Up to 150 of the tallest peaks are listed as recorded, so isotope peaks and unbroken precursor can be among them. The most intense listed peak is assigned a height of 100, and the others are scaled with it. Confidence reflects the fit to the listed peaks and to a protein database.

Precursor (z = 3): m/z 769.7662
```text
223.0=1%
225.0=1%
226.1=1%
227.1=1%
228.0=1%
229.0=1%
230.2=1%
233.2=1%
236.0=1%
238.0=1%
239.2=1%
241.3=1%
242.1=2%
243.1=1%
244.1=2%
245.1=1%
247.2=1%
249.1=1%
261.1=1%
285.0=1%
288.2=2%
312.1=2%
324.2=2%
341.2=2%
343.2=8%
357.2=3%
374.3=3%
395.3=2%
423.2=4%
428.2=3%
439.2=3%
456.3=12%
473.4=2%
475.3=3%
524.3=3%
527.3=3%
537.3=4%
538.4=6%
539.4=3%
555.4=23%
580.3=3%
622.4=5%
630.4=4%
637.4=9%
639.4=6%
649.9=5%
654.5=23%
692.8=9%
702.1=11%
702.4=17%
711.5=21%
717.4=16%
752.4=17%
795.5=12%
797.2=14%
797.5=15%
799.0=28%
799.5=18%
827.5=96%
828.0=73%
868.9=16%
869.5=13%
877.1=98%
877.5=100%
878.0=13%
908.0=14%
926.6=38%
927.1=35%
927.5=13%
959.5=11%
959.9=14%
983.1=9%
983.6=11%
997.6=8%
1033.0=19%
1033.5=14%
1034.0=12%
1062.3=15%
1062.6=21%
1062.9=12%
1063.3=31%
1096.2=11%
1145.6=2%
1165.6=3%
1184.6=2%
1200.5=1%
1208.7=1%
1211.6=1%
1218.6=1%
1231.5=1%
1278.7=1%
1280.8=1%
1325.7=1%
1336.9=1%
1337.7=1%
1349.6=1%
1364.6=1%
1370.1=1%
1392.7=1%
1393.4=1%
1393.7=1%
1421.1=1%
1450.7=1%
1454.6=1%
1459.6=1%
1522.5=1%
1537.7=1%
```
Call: VDQLVVGGGIANTFLLAAGHGIGK
Chance of being right: 0.90
Other candidates: none
Calculated mass: 2306.2747 Da; Mass error: +0.9 ppm; Intensity explained: 39%; Cleavages seen: 7 of 23; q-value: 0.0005; From protein: Phosphoglycerate kinase (pgk, A0A1E7YWR9); Location: 214-237; Species: Acidithiobacillus caldus; Neutral mass: 2306.277 Da
Fragment annotation:
b3 343.2
y4-17 357.2
y4 374.3
b4-17 439.2
b4 456.3
b5-18 537.3
b5-17 538.4
b5 555.4
y7-17 622.4
b6-17 637.4
y7 639.4
b6 654.5
b7 711.5
a9 797.5
y17^2 799.0
y18^2 827.5
y19^2 877.1
y20^2 926.6
y21^2 983.1

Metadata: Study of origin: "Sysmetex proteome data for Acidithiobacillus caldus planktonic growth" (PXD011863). Sample source (organism): Acidithiobacillus caldus. Part of a biomining project studying planktonic and mineral-attached (biofilm) cells of acidophilic bacteria during chalcopyrite bioleaching, alone or in combinations and inoculation orders. This dataset holds proteomes of planktonic Acidithiobacillus caldus cells. Sample details: material: planktonic cells. The proteins had been digested by trypsin. Note that the instrument was LTQ Orbitrap Elite. MS2 resolution: low (0.5 m/z tolerance).